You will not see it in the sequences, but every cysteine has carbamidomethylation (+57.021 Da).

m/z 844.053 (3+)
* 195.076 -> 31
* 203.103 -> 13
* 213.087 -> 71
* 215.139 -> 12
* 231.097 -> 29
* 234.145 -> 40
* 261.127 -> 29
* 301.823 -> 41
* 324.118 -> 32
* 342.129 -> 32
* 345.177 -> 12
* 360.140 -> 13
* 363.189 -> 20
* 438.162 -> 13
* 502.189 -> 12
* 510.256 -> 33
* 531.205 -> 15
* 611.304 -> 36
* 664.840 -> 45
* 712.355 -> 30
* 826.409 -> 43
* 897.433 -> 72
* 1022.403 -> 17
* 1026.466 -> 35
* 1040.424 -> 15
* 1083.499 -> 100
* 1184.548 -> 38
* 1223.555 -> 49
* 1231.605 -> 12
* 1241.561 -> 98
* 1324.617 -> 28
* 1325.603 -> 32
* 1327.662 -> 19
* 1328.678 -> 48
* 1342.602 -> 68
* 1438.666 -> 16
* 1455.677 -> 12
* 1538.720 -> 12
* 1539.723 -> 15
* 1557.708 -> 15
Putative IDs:
  [Acetyl]-STENGTNDITLTGTGEANTTFESK [almost certain, 99%]
Monoisotopic mass: 2529.1355 Da; Explained intensity: 75%; Bonds covered: 16 of 23; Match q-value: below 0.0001; Protein: Uncharacterized protein (SMACR_02428, A0A8S8ZTN1); Protein positions: 2-25; Observed mass: 2529.137 Da
Fragment annotation: 234.145 (y2); 363.189 (y3); 510.256 (y4); 611.304 (y5); 712.355 (y6); 826.409 (y7); 897.433 (y8); 1026.466 (y9); 1083.499 (y10); 1184.548 (y11); 1241.561 (y12); 1342.602 (y13); 1455.677 (y14); 231.097 (b2); 360.140 (b3); 531.205 (b5); 345.177 (y3-H2O); 1223.555 (y12-H2O); 1324.617 (y13-H2O); 1325.603 (y13-NH3); 1438.666 (y14-NH3); 1538.720 (y15-H2O); 1539.723 (y15-NH3); 213.087 (b2-H2O); 342.129 (b3-H2O); 203.103 (a2); 215.139 (internal-IT)

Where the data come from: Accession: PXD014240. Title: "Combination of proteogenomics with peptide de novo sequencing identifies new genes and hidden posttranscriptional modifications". The origin of the sample is Sordaria macrospora. Sample conditions: strain: R19027 (wild type); genotype: wild type; genome: PRJNA391581; material: mycelium; time: 7 days; medium: BMM liquid medium; method: trypsin digestion, pH 8. The proteins underwent trypsin digestion.